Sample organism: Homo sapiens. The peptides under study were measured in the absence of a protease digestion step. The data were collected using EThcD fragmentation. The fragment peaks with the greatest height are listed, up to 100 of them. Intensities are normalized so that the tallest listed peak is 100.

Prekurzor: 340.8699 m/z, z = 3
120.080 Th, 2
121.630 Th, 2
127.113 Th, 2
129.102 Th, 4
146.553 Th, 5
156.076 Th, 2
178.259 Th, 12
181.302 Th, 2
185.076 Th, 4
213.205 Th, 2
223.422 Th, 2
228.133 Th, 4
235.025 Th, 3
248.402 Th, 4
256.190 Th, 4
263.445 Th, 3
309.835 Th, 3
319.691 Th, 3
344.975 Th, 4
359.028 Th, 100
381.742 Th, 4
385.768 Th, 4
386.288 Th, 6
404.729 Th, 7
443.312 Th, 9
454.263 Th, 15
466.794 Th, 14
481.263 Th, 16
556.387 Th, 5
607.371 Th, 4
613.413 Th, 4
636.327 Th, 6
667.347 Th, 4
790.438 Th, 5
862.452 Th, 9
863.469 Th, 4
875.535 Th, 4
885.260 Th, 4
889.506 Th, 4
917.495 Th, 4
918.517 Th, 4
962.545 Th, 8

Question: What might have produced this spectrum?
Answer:
#1 LVRGIGRYS - 99%

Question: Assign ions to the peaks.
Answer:
y7^2: 404.729
y8^2: 454.263
z6: 636.327
c3: 386.288
c4: 443.312
c5: 556.387
c6: 613.413
c8^2: 466.794
y7-H2O: 790.438
y8-H2O: 889.506

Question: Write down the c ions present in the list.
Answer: c3, c4, c5, c6 and c8.

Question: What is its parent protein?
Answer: Large ribosomal subunit protein eL6 (RPL6, Q02878), residues 50 to 58.

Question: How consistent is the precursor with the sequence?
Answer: Computed m/z 340.8698, giving +0.3 ppm error.

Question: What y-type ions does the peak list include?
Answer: y7 and y8.